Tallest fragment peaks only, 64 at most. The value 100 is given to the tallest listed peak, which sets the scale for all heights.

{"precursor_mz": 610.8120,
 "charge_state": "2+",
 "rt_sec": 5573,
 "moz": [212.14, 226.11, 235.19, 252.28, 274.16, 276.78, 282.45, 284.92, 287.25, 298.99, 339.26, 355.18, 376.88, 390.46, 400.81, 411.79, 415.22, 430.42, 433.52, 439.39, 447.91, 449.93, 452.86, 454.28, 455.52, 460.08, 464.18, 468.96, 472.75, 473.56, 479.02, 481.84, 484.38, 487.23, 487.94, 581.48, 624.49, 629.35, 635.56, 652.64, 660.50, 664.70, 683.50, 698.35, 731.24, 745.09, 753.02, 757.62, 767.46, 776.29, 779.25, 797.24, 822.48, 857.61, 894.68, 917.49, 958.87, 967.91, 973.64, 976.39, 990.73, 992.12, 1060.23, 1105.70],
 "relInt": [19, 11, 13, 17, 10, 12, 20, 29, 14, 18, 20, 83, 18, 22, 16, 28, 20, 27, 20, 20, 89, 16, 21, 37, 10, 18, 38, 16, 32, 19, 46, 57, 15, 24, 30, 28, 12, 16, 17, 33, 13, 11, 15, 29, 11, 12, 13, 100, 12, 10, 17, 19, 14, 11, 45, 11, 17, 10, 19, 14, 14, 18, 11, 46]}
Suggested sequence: DPNHFRPAGLP [90%]
Mods: none
Molecular formula: C55H81N17O15
Calculated monoisotopic mass: 1219.6098 Da
Matched intensity: 26%
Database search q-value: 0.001
Source protein: Serum amyloid A-3 protein (Saa3, P04918)
Taxon: Mus musculus
Cleavage: one end was not made by the enzyme
Order not fixed by the main ion series: P2-N3, F5-R6, P7-P11
Ions assigned:
y4-18 339.26
y8(2+) 447.91
y5 454.28
b4 464.18
y7 757.62
b6 767.46
y8 894.68
b8-18 917.49
y10 1105.70

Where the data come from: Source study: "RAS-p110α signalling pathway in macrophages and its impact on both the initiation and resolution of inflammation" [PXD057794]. Origin (species): Mus musculus. Secreted proteins (100 µg) trypsin-digested, desalted on Oasis HLB, nanoACQUITY LC with a 180 min gradient coupled to LTQ Orbitrap XL, positive mode, data-dependent top-5 MS/MS, label-free spectral counting. Recorded for this sample: material: culture supernatant (secretome). enzyme=trypsin. Expect fragment mass errors of up to 0.5 m/z.